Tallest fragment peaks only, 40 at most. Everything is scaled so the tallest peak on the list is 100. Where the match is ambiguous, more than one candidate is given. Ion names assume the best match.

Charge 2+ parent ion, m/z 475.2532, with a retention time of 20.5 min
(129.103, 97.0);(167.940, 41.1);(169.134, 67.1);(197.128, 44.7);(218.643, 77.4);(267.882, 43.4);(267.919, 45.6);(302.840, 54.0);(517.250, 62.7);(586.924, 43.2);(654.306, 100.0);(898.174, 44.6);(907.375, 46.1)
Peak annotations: y(4) at 517.250 | y(5) +H at 654.306 | b(2) +VP at 197.128 | a(2) at 169.134
Interpretation: VPVHNNNR, 75% or another sequence or form, 25%
Neutral mass: 948.492 Da

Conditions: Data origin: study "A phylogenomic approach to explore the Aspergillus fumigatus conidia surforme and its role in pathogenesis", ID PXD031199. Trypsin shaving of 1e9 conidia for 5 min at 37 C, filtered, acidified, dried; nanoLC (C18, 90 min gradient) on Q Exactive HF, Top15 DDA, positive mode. The sample: material: conidial surface peptides (trypsin shaving); medium: potato dextrose agar. Proteins were proteolysed with trypsin. MS/MS acquired on Q Exactive HF.